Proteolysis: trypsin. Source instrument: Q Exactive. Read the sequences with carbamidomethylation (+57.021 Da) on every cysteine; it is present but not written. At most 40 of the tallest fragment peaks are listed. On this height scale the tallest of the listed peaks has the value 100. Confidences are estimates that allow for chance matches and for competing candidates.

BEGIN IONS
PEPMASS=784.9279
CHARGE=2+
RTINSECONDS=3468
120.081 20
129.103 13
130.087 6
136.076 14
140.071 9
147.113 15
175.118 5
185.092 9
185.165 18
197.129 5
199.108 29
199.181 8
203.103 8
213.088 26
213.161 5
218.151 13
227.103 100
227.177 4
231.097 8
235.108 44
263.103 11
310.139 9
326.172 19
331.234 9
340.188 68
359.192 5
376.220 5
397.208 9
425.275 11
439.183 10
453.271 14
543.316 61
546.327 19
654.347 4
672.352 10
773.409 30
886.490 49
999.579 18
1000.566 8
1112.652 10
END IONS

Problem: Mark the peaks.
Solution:
129.103: y_1-H2O
130.087: y_1-NH3
147.113: y_1
203.103: a_2
213.088: b_2-H2O
218.151: y_2
231.097: b_2
310.139: b_3-H2O
326.172: int PDI
331.234: y_3
340.188: int PEL
397.208: int PDIA
439.183: b_4-H2O
453.271: int PELI
543.316: y_5
654.347: y_6-H2O
672.352: y_6
773.409: y_7
886.490: y_8
999.579: y_9
1112.652: y_10

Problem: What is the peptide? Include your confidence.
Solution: ETPELIITEPDIAK
Probability: 0.99

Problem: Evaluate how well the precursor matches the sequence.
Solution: Calculated m/z 784.9245 implies an error of +4.3 ppm.

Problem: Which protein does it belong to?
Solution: Uncharacterized protein (HMPREF9195_00874, A0AA87NN72, Treponema medium), residues 261 to 274.